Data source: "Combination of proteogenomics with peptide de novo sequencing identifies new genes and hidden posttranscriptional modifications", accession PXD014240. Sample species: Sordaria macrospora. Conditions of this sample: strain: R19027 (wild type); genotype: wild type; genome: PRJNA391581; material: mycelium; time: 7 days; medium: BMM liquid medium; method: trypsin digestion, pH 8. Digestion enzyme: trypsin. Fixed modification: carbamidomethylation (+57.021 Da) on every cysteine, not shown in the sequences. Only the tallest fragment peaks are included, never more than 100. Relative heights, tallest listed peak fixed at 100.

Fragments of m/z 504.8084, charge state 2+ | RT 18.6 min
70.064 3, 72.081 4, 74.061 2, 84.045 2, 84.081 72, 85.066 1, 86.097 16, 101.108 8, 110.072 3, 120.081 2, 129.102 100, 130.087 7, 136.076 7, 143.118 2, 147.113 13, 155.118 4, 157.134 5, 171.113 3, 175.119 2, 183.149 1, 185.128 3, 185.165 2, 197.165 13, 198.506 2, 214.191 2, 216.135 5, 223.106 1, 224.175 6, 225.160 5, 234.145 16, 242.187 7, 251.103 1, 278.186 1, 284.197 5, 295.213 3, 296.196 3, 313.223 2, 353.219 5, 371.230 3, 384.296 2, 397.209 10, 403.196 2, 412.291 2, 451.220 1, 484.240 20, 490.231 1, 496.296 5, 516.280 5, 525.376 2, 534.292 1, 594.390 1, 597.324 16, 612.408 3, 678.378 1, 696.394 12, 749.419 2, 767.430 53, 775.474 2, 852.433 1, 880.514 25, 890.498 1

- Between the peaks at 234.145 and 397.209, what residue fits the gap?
  The gap equals 163.064 and corresponds to tyrosine (Y), which has a residue mass of 163.063.

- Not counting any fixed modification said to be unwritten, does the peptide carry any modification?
  No, there is none to report.

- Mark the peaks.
  129.102 is y1-18; 84.081 is imm(K-17); 767.430 is y7; 880.514 is y8; 484.240 is y4; 86.097 is imm(L/I); 597.324 is y5; 234.145 is y2; 147.113 is y1; 696.394 is y6; 397.209 is y3; 101.108 is a1; 136.076 is imm(Y); 130.087 is y1-17; 242.187 is b2; 224.175 is b2-18; 157.134 is int(LA-28); 284.197 is int(LAV); 496.296 is precursor-17(2+); 225.160 is b2-17; 216.135 is y2-18; 72.081 is imm(V); 296.196 is b3-17; 185.128 is int(LA); 612.408 is b6; 295.213 is b3-18; 371.230 is int(AVIS); 171.113 is int(AV); 313.223 is b3; 525.376 is b5; 384.296 is a4; 749.419 is y7-18; 412.291 is b4; 214.191 is a2; 143.118 is int(AV-28); 775.474 is b7; 451.220 is int(ISYS); 251.103 is int(SY); 678.378 is y6-18; 223.106 is int(SY-28)

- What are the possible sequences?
  KLAVISYSK
Confidence: 0.99

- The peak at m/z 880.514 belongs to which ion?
  m/z 880.514 = y8; the last 8 residues (LAVISYSK), charge 1+.

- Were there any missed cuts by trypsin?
  No cut occurred after K1, so the count is 1.